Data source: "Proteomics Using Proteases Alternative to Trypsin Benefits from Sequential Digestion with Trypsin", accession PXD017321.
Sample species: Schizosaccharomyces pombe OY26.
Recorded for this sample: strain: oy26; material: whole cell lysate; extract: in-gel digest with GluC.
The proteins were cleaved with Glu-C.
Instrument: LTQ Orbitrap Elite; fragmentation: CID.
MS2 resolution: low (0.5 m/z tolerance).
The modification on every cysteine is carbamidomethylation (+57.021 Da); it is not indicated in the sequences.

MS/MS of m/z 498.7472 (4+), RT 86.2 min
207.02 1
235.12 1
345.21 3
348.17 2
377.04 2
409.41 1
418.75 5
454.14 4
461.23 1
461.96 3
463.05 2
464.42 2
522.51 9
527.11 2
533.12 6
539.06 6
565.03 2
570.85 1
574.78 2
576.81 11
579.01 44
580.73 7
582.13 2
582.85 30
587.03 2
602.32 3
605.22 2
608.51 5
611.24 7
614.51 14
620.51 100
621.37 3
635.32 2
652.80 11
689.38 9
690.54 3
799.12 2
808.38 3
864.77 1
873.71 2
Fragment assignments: 345.21 y6²⁺; 418.75 y7²⁺; 522.51 b9²⁺; 576.81 b15-H2O³⁺; 579.01 b10²⁺; 582.85 b15³⁺; 602.32 y5; 614.51 b16-H2O³⁺; 620.51 b16³⁺; 652.80 b11²⁺; 689.38 y6; 690.54 y6 isotope; 873.71 b15²⁺
What it could be:
- AYFKIHGEPLFSSHMLD - confident, 99%
Explained intensity: 76%
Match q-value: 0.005
Source protein: Fructose-bisphosphate aldolase (fba1, P36580)
Cleavage: one end was not made by the enzyme
Residues whose order the peaks leave open: A1-P9, S13-M15